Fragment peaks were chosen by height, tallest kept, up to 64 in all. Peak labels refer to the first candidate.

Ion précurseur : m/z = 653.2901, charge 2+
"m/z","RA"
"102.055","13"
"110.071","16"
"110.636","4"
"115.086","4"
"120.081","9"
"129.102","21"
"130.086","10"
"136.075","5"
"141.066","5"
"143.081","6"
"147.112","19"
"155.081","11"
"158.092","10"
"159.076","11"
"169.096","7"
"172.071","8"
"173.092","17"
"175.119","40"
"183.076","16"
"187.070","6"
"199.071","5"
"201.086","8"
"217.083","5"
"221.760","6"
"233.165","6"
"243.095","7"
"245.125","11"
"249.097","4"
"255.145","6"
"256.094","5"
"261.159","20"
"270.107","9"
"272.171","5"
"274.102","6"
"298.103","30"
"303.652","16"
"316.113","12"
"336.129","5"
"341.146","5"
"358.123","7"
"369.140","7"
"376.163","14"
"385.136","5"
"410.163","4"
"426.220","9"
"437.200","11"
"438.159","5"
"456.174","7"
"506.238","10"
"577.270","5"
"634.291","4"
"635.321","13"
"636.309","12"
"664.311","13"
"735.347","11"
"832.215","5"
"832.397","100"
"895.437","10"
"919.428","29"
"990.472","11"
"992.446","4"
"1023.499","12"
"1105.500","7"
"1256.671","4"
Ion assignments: no assignments
First choice: no confident match
Measured neutral mass: 1304.566 Da

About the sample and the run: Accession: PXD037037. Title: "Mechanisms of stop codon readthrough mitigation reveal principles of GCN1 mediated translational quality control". The study covers Caenorhabditis elegans and Homo sapiens. Protein digestion was performed with trypsin. Instrument used: Q Exactive HF. Fragmentation used: HCD.